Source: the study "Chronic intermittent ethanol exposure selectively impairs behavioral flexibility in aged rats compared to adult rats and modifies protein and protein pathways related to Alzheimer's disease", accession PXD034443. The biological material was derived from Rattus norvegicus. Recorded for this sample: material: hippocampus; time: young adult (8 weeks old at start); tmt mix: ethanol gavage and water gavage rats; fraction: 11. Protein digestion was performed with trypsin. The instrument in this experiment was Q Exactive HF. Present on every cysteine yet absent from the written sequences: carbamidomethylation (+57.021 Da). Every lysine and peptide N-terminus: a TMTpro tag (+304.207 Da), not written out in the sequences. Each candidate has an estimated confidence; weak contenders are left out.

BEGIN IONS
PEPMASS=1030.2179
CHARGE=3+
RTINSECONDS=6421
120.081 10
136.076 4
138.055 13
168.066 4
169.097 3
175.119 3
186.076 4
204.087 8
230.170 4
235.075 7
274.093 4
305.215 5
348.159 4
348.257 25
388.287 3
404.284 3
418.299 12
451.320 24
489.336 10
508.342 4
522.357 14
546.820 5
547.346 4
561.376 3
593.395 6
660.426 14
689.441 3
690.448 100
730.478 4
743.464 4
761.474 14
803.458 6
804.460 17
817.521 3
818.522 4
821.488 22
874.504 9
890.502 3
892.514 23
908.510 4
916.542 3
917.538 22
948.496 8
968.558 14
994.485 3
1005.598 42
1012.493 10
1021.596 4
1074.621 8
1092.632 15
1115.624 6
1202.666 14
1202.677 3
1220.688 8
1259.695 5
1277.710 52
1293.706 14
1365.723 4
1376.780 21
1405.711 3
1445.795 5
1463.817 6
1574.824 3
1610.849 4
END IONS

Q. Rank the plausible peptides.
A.
  LEITMLSQGVSM[Oxidation]LYSFFMPAAK (confidence 0.99)

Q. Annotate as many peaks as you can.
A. imm. F (120.08), imm. Y (136.08), int PA (169.10), int SM[Oxidation] (235.08), tag ion (305.22), int SM[Oxidation]L (348.16), b1 (418.30), y1 (451.32), y2 (522.36), b2 (547.35), y3 (593.40), b3 (660.43), y4 (690.45), b4-H2O (743.46), b4 (761.47), y5-NH3 (804.46), y5 (821.49), b5-H2O (874.50), b5 (892.51), y6 (968.56), b6 (1005.60), b7-H2O (1074.62), b7 (1092.63), y7 (1115.62), y8 (1202.67), b8-H2O (1202.68), b8 (1220.69), b9-H2O (1259.70), b9 (1277.71), y9 (1365.72), b10 (1376.78), b11-H2O (1445.80), b11 (1463.82), b12 (1610.85)

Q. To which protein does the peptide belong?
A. Ubiquitin-like modifier-activating enzyme 1 (Uba1, Q5U300), residues 985 to 1006.

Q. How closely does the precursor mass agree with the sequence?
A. The theoretical value, m/z 1030.2187, yields a relative error of -0.8 ppm.